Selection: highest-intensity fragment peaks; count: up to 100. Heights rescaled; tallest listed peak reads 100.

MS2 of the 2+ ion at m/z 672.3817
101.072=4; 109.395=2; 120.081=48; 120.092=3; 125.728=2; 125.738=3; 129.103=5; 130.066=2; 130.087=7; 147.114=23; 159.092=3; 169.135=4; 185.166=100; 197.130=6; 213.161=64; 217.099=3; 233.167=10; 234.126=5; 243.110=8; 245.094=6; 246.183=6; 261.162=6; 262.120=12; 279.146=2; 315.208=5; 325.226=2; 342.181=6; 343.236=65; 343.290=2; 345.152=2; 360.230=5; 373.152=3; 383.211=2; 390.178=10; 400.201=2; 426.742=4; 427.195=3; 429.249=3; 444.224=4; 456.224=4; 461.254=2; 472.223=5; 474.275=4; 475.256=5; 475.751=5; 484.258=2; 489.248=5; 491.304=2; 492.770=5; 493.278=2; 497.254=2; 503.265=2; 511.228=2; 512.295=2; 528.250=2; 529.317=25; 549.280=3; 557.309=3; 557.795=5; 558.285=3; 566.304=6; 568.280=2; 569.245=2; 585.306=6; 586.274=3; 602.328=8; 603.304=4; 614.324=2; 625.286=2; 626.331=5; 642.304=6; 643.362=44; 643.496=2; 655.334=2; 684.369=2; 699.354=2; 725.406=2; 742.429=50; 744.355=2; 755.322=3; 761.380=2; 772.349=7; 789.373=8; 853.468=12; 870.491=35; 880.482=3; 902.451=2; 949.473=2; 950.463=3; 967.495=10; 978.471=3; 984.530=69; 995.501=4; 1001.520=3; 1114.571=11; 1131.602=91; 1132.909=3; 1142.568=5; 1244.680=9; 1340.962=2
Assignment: VLFNQVNWPVK
How sure: 99%
Precursor mass error: +6.8 ppm; Intensity explained: 84%; Backbone bonds with an ion: 10 of 10; Order not shown by the fragments: none
Labelled peaks:
185.166 a2
1131.602 y9
984.530 y8
343.236 y3
213.161 b2
742.429 y6
120.081 imm. F
643.362 y5
870.491 y7
529.317 y4
147.114 y1
853.468 y7-NH3
262.120 int. FN
1114.571 y9-NH3
967.495 y8-NH3
390.178 int. FNQ
233.167 int. LF-CO
1244.680 y10
243.110 int. NQ
602.328 b5
130.087 y1-NH3
246.183 y2
261.162 int. LF
566.304 y9²⁺
197.130 int. PV
342.181 int. NQV
585.306 b5-NH3
557.795 y9-NH3²⁺
492.770 y8²⁺
129.103 y1-H2O
360.230 b3
489.248 int. FNQV
626.331 y5-NH3
234.126 int. FN-CO
101.072 imm. Q
456.224 int. NQVN
169.135 int. PV-CO
474.275 b4
1001.520 b8
159.092 imm. W
503.265 int. LFNQ
512.295 y4-NH3
725.406 y6-NH3
684.369 b6-NH3
484.258 y8-NH3²⁺
383.211 int. WPV
325.226 y3-H2O
497.254 int. VNWP
400.201 int. VNW

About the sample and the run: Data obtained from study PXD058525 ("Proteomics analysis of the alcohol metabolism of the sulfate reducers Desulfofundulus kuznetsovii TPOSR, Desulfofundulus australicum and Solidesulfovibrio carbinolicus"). The sample: material: cells; genotype: wild type; treatment: electron donor: ethanol; dose: 20 mM; medium: sulfate basal medium with cobalt and vitamin B12; time: mid-exponential phase. Protease used: trypsin. How were the spectra acquired? On Orbitrap Exploris 480, using HCD.